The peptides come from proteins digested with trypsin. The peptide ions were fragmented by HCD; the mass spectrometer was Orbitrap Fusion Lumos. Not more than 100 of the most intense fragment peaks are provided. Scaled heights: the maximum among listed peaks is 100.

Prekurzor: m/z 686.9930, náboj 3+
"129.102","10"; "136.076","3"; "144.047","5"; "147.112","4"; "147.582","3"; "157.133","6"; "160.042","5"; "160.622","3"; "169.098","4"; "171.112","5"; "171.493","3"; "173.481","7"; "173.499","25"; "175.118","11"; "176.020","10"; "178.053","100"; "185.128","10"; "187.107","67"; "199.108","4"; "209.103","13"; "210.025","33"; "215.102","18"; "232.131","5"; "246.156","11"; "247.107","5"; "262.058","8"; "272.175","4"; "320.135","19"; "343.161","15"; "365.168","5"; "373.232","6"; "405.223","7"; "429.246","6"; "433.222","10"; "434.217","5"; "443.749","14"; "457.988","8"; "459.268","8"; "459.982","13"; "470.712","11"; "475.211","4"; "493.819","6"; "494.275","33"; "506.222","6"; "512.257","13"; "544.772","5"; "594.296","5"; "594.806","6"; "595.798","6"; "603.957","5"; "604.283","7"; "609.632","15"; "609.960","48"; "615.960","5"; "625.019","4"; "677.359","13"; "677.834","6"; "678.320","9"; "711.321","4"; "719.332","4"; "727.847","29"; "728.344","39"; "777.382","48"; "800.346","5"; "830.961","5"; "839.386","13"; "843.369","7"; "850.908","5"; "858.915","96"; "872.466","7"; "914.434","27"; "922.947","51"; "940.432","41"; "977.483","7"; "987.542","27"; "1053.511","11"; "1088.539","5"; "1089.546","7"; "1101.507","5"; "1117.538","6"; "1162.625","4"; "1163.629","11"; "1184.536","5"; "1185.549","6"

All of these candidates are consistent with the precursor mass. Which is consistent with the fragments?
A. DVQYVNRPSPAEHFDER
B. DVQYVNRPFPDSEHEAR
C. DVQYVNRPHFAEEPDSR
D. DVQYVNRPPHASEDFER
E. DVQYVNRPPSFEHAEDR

Candidate B. Matched b and y ion counts: 10 for A, 15 for B, 10 for C, 10 for D and 10 for E.

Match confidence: 99%
Assignments:
- imm. Y, 136.076
- y1, 175.118
- a2, 187.107
- b2, 215.102
- y2, 246.156
- b3, 343.161
- y8^2, 470.712
- b4, 506.222
- y4, 512.257
- b6, 719.332
- y12^2, 727.847
- y6, 728.344
- y13^2, 777.382
- y7, 843.369
- y14^2, 858.915
- y15-NH3^2, 914.434
- y15^2, 922.947
- y10, 1184.536
- y10+i, 1185.549